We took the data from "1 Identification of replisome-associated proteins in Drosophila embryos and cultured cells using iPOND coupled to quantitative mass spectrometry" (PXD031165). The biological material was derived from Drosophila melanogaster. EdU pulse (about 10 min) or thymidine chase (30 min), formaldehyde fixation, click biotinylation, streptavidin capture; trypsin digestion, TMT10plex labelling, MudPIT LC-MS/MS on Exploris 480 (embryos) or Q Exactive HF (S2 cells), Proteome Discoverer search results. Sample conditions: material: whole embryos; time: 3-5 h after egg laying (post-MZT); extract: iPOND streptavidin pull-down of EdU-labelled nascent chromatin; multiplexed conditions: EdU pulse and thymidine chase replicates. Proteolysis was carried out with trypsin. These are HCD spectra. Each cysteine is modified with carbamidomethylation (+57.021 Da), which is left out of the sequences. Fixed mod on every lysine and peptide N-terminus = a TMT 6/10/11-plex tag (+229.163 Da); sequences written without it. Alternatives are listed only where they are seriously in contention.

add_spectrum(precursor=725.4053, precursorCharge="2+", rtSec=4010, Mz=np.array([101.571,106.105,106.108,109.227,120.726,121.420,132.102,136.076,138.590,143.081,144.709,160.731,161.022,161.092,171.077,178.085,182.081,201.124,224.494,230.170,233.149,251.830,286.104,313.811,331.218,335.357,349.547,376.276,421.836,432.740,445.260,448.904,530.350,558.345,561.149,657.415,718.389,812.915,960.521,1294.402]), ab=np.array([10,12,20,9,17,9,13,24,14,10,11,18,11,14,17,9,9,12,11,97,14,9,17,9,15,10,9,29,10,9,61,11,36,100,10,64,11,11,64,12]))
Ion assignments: y1+ (132.102) | y2+ (233.149) | b1+ (331.218) | b2+ (445.260) | b3+ (558.345) | b4+ (657.415) | b7+ (960.521) | a3+ (530.350) | internal VT (201.124) | whole tag (230.170)
Putative peptide: TNLVTSDVASTL
Chance of being right: 99%
Modifications: only the fixed ones; Calculated monoisotopic mass: 1448.7925 Da; Mass error: +2.4 ppm; Share of listed intensity explained: 56%; Backbone bonds with an ion: 7 of 11; From protein: Pseudouridylate synthase 7 homolog (Pus7, Q9VSK9); Neutral mass: 1448.796 Da; Specificity: one end was not made by the enzyme; Order taken from the database: T5-D7, V8-S10